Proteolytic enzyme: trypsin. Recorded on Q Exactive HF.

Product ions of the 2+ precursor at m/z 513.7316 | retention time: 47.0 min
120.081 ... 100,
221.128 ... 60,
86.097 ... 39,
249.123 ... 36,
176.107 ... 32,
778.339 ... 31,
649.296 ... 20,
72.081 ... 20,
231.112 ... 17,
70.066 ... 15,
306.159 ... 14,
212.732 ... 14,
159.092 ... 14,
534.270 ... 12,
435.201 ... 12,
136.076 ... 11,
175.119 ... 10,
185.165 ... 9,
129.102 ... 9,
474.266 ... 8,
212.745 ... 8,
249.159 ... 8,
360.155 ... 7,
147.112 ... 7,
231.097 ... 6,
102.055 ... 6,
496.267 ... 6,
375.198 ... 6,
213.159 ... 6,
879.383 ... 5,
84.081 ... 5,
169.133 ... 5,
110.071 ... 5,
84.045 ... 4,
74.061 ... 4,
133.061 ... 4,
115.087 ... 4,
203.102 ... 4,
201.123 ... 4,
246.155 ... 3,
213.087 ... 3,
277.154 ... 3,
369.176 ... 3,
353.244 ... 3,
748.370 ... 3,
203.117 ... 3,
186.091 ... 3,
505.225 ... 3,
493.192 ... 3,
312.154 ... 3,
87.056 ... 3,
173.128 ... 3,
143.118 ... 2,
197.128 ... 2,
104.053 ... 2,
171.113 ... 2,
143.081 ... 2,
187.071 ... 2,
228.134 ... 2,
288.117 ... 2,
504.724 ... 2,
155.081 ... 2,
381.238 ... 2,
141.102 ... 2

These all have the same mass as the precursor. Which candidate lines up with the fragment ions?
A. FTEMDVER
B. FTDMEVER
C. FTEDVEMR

FTEDVEMR, candidate C. Matching the b and y ions to the spectrum gives 5 for A, 4 for B and 9 for C.

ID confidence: 0.99
Peak identities: 72.081 -> V immonium; 74.061 -> T immonium; 84.045 -> E-H2O immonium; 102.055 -> E immonium; 104.053 -> M immonium; 120.081 -> F immonium; 175.119 -> y1; 203.102 -> TE-CO internal; 213.087 -> TE-H2O internal; 221.128 -> a2; 231.097 -> TE internal; 231.112 -> b2-H2O; 249.123 -> b2; 306.159 -> y2; 360.155 -> b3-H2O; 435.201 -> y3; 493.192 -> b4; 504.724 -> precursor-H2O²⁺; 534.270 -> y4; 649.296 -> y5; 778.339 -> y6; 879.383 -> y7